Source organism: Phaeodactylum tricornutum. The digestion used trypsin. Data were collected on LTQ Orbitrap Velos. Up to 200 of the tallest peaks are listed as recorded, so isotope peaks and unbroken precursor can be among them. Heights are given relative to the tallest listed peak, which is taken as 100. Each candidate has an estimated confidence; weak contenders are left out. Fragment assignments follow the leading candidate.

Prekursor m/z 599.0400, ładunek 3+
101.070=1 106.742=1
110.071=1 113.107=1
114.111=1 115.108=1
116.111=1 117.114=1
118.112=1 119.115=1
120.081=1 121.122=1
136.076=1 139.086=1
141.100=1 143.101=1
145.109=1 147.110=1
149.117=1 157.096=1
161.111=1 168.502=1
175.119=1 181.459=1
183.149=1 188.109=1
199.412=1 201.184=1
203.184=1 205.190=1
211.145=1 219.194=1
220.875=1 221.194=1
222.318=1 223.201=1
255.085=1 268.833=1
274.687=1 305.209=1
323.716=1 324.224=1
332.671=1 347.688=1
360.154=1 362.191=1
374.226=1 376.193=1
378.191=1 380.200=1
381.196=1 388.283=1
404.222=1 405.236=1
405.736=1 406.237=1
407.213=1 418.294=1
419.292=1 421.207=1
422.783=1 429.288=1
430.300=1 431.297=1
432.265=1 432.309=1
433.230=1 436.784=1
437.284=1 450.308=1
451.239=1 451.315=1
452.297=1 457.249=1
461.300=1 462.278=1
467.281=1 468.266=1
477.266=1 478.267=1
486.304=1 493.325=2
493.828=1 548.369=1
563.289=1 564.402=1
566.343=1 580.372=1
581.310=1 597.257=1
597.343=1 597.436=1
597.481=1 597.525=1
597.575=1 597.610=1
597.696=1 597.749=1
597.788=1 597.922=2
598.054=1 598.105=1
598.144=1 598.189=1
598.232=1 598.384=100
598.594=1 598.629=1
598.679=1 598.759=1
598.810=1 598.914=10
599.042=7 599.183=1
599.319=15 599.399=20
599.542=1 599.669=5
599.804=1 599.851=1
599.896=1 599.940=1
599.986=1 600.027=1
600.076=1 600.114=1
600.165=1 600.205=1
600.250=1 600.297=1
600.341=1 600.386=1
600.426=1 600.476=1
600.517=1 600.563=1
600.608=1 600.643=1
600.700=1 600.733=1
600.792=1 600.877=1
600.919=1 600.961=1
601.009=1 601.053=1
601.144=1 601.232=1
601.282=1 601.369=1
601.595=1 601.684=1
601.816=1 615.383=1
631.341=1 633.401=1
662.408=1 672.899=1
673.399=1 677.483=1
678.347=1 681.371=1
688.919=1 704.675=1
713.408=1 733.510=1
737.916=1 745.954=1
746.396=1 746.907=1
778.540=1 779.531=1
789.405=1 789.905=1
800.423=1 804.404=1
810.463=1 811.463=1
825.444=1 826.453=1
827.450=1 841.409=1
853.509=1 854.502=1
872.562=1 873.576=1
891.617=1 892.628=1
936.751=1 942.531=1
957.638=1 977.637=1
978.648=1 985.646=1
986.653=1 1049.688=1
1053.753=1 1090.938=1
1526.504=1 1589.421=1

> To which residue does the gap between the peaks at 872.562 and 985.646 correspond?
Gap: 113.084 | Match: leucine or isoleucine (L/I) | Residue mass: 113.084

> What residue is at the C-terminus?
Lysine, i.e. K.

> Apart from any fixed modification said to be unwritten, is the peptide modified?
Yes, this peptide carries an iTRAQ 8-plex tag on the N-terminus, deamidation on N10 and an iTRAQ 8-plex tag on K11.

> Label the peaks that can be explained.
113.107 is reporter; 114.111 is reporter; 115.108 is reporter; 116.111 is reporter; 117.114 is reporter; 118.112 is reporter; 119.115 is reporter; 121.122 is reporter; 305.209 is cleaved tag; 360.154 is int. PFN[Deamidated]; 405.736 is y4++; 406.237 is y4++ 13C; 436.784 is b6++; 437.284 is b6++ 13C; 451.315 is y1; 462.278 is y5++; 493.325 is b7++; 493.828 is b7++ 13C; 566.343 is y2; 599.042 is precursor+++; 615.383 is b9++; 672.899 is b10++; 673.399 is b10++ 13C; 713.408 is y3; 810.463 is y4; 811.463 is y4 13C; 872.562 is b6; 985.646 is b7; 986.653 is b7 13C

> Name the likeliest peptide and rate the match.
* [iTRAQ8plex]-RIAGGILPFN[Deamidated]K[iTRAQ8plex] (strong, 95%)

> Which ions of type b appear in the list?
b6, b7, b9 and b10.

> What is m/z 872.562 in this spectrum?
The peak at m/z 872.562 belongs to b6, i.e. the first 6 residues (RIAGGI), charge 1+.

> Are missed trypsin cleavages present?
1, C-terminal to R1.

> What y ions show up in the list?
y1, y2, y3, y4 and y5.